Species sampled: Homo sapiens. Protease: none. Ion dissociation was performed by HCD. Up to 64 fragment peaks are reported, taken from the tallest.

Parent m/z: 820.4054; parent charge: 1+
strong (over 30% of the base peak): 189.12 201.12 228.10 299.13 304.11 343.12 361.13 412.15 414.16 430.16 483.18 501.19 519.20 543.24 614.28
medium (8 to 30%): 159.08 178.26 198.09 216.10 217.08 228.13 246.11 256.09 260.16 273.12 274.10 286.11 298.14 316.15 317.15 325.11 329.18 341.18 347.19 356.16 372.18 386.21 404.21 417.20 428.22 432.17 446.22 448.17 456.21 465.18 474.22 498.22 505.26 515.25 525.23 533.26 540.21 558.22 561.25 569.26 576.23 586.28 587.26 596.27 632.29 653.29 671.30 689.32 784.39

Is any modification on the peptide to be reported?
No, none.

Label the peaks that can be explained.
* 189.12 = y2 +GL
* 260.16 = y3 +A
* 347.19 = y4 +S
* 404.21 = y5 +G
* 505.26 = y6 +T
* 201.12 = b2 +IS
* 316.15 = b3 +D
* 417.20 = b4 +T
* 474.22 = b5 +G
* 561.25 = b6 +S
* 632.29 = b7 +A
* 689.32 = b8 +G
* 329.18 = y4-H2O
* 386.21 = y5-H2O
* 456.21 = b5-H2O
* 543.24 = b6-H2O
* 614.28 = b7-H2O
* 671.30 = b8-H2O
* 446.22 = a5
* 533.26 = a6
* 198.09 = internal GSA-H2O
* 216.10 = internal GSA
* 228.10 = internal TGS-H2O
* 246.11 = internal TGS
* 256.09 = internal DTG-H2O
* 273.12 = internal GSAG
* 274.10 = internal DTG
* 286.11 = internal SDT-H2O
* 304.11 = internal SDT
* 317.15 = internal TGSA
* 361.13 = internal SDTG

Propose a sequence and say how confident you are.
ISDTGSAGL
How sure: secure

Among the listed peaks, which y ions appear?
y2, y3, y4, y5 and y6.

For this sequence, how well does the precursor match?
Computed m/z 820.4047, giving +0.9 ppm error.

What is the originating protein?
Protein disulfide-isomerase A3 (PDIA3, P30101), residues 39 to 47.